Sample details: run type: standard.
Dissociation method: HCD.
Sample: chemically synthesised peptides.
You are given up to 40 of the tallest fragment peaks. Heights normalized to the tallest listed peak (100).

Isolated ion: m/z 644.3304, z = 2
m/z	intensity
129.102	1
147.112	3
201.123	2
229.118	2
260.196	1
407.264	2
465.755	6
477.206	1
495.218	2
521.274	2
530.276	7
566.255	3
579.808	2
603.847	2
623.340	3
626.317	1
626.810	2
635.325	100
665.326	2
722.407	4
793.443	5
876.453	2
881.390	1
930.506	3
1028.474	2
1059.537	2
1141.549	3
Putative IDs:
  EVEHAVSEFIK, 99%
Precursor error: -3.4 ppm; Matched intensity: 96%; Neutral mass: 1286.646 Da
Explained peaks:
y1-H2O: 129.102
y1: 147.112
a2: 201.123
b2: 229.118
y2: 260.196
y3: 407.264
y8++: 465.755
b4-H2O: 477.206
b4: 495.218
y9-H2O++: 521.274
y9++: 530.276
b5: 566.255
y10++: 579.808
y5: 623.340
parent-H2O++: 635.325
b6: 665.326
y6: 722.407
y7: 793.443
b8: 881.390
y8: 930.506
b9: 1028.474
y9: 1059.537
b10: 1141.549